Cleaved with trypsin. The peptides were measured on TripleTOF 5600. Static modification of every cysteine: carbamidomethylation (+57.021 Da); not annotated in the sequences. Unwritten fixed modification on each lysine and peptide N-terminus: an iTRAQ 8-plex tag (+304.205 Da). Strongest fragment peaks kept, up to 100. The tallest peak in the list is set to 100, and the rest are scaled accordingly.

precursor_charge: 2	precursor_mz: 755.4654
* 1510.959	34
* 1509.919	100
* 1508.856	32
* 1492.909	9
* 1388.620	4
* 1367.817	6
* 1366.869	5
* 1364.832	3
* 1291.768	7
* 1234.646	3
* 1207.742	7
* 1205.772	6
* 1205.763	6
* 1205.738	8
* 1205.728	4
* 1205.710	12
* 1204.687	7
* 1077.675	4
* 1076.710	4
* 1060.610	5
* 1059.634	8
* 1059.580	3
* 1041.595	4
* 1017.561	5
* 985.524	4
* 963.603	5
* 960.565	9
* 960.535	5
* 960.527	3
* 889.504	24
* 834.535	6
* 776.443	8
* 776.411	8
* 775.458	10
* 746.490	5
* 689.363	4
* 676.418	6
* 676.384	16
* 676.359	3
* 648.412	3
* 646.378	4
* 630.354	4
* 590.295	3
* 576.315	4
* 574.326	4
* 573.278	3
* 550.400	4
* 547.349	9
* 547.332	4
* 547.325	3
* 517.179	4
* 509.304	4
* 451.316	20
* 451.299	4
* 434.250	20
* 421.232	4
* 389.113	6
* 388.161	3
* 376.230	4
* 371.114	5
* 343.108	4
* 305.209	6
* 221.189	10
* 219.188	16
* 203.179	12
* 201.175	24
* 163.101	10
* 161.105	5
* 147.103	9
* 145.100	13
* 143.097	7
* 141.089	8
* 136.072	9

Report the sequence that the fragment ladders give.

Neutral precursor mass: 1508.916 Da, from m/z 755.4654 at charge 2+.

With a proton (1.007) as the starting point, the b ladder from the N-terminus reads:
b1 434.250: +433.243 = E with the terminal +304.21
b2 547.332: +113.082 = L/I
b3 676.384: +129.052 = E
b4 775.458: +99.074 = V
b5 889.504: +114.046 = N
b6 960.527: +71.023 = A
b7 1059.580: +99.053 = V
What remains between the final b ion and the whole peptide (MH+, less water)? 432.33 = K(+304.21)

Assigned peptide ELEVNAVK, theoretical mass 1508.902 Da. The ladders do not distinguish L from I.

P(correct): 98%
Fragment assignments:
  451.32 y1
  834.54 y5
  434.25 b1
  547.33 b2
  676.38 b3
  775.46 b4
  889.50 b5
  960.53 b6
  1059.58 b7
  1059.63 y7-NH3
  1041.60 b7-H2O